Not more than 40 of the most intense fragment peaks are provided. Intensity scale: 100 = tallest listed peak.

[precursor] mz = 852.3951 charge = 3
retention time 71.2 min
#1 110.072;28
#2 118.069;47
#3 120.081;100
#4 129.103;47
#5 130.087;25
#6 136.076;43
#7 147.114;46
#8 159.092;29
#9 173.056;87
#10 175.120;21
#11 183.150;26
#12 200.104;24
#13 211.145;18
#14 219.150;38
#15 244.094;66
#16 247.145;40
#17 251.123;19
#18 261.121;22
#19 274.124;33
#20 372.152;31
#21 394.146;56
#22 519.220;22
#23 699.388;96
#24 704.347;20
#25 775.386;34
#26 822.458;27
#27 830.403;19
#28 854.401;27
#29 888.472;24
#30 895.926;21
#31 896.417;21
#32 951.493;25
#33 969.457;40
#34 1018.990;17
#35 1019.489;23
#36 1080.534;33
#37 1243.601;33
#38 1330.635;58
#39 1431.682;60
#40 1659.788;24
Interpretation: DGAQFVFMDLTSYEEYRLNEK (99%)
Chemical formula: C114H167N27O38S
Intensity explained: 68%
Bonds covered: 14 of 20
Observed mass: 2554.163 Da
Residues whose order the peaks leave open: D1-G2, D9-L10, Y16-E20
Labelled peaks: 120.081 (immonium F); 173.056 (b2+); 244.094 (b3+); 1431.682 (y11+); 1330.635 (y10+); 394.146 (int. FMD); 129.103 (y1-H2O+); 147.114 (y1+); 136.076 (immonium Y); 247.145 (int. FV); 969.457 (y15++); 219.150 (int. FV-CO); 1080.534 (y8+); 1243.601 (y9+); 372.152 (b4+); 822.458 (y6+); 951.493 (y7+); 130.087 (y1-NH3+); 1659.788 (y13+); 200.104 (int. AQ); 1019.489 (y16++ 13C); 519.220 (b5+); 895.926 (y14++); 830.403 (y13++); 1018.990 (y16++)

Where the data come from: Protease used: trypsin. Fragmented by HCD.